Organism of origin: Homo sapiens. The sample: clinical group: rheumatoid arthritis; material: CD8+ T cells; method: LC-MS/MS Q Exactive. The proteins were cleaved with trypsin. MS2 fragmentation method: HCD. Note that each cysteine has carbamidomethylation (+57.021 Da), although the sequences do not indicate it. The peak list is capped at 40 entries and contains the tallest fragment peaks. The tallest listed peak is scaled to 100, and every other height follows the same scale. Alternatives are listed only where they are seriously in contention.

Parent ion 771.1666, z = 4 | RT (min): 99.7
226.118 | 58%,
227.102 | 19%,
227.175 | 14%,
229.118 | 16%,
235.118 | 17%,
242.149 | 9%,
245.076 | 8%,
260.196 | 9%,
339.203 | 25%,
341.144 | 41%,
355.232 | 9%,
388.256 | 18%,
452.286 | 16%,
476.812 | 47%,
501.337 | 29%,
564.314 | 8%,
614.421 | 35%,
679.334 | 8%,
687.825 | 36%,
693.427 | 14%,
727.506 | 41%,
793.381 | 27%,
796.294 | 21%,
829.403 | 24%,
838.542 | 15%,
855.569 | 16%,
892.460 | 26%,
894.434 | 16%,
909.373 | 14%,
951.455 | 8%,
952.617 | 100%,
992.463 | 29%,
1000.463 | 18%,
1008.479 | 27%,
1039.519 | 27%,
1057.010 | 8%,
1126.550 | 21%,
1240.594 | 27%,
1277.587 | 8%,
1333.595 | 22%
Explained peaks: internal-PQ (226.118); internal-PE (227.102); internal-IL (227.175); b2 (229.118); internal-QI (242.149); internal-DE (245.076); y2 (260.196); internal-LPQ (339.203); internal-PEN (341.144); internal-QIL (355.232); y3 (388.256); internal-LPQI (452.286); y8++ (476.812); y4 (501.337); y5 (614.421); internal-PENLPQ (679.334); internal-PQILLQ (693.427); y6 (727.506); b7 (829.403); y7-NH3 (838.542); y7 (855.569); b16++ (951.455); y8 (952.617); b8 (992.463); b17++ (1008.479); b11 (1333.595)
Possible sequences:
1. DLDELSRYPEDKITPENLPQILLQLK with an M+1 precursor [0.90]
Modifications: none
Formula: C138H226N34O45
Calculated monoisotopic mass: 3079.6441 Da